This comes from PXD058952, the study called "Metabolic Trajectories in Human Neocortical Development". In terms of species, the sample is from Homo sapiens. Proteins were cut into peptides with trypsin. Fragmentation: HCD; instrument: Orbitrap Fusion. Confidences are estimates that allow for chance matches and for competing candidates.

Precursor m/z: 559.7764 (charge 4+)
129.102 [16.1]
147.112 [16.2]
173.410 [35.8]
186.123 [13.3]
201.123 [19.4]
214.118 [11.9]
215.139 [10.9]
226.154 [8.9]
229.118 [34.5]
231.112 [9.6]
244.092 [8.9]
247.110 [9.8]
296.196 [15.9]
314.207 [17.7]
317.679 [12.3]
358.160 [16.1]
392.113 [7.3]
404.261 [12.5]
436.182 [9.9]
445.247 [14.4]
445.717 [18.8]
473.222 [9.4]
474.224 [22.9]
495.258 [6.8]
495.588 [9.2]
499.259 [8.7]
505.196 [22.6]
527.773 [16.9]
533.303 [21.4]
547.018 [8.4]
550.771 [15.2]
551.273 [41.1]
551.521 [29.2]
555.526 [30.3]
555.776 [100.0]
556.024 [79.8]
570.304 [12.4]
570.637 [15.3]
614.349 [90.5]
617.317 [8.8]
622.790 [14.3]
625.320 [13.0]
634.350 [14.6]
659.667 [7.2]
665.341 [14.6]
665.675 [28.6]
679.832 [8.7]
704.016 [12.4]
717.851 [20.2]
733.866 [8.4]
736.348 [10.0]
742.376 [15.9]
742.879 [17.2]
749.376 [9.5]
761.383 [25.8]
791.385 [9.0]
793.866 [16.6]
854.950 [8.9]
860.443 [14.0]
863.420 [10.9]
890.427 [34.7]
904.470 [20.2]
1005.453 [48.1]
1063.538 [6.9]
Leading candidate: [Gln->pyro-Glu]-QDGPM[Oxidation]PKPHSVSLNDTETRK, 99%
Modifications: cyclisation to pyroglutamate on the N-terminus and oxidation on M5; Formula: C93H150N28O34S; Monoisotopic mass: 2235.0590 Da; Precursor mass error: +7.8 ppm; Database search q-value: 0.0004; Protein: Vesicle-associated membrane protein-associated protein A (VAPA, Q9P0L0); Protein positions: 155-174; Species: Homo sapiens; Stretches of unproven order: Q1-M5, P6-K7, P8-H9, S10-V11, S12-L13, T18-R19
Identified fragments:
y1-H2O 129.10
y1 147.11
y5^2+ 317.68
y3 404.26
y13^3+ 495.26
y13^3+ M+1 495.59
y4 533.30
y15^3+ 570.30
y15^3+ M+1 570.64
y11^2+ 625.32
y5 634.35
y13-NH3^2+ 733.87
y13^2+ 742.38
y13^2+ M+1 742.88
y6 749.38
y15^2+ 854.95
y7 863.42
y9 1063.54